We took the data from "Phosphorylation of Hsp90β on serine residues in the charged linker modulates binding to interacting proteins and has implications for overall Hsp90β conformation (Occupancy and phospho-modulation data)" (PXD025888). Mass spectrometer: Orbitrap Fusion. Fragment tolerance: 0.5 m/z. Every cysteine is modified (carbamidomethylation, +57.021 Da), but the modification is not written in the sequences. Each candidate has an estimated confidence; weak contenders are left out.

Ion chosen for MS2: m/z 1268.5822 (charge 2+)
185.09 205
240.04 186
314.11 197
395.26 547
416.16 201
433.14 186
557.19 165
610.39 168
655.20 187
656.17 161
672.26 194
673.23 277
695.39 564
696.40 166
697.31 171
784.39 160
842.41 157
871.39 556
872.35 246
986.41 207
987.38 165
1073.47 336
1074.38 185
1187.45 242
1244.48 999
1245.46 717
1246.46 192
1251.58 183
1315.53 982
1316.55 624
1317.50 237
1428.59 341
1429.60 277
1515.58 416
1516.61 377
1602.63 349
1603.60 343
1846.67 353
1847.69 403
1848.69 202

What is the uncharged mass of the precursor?
The m/z less the proton mass (1.00728), all multiplied by 2, is 2535.150 Da.

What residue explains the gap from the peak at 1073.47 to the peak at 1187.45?
Measured gap 113.98 versus residue mass 114.04: a match to asparagine (N).

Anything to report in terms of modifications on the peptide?
Yes, report a heavy SILAC label on R24.

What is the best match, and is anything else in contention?
  EQFGNNPFSSLAGNSDSSSSQPLR[+10.0083] 99%

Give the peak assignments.
185.09 is y1, 240.04 is b2-H2O, 395.26 is y3, 610.39 is y5, 672.26 is b6-H2O, 673.23 is b6-NH3, 697.31 is y6, 784.39 is y7, 871.39 is y8, 872.35 is y8 isotope, 986.41 is y9, 987.38 is y9 isotope, 1073.47 is y10, 1074.38 is y10 isotope, 1187.45 is y11, 1244.48 is y12, 1245.46 is y12 isotope, 1315.53 is y13, 1316.55 is y13 isotope, 1428.59 is y14, 1429.60 is y14 isotope, 1515.58 is y15, 1516.61 is y15 isotope, 1602.63 is y16, 1603.60 is y16 isotope, 1846.67 is y18, 1847.69 is y18 isotope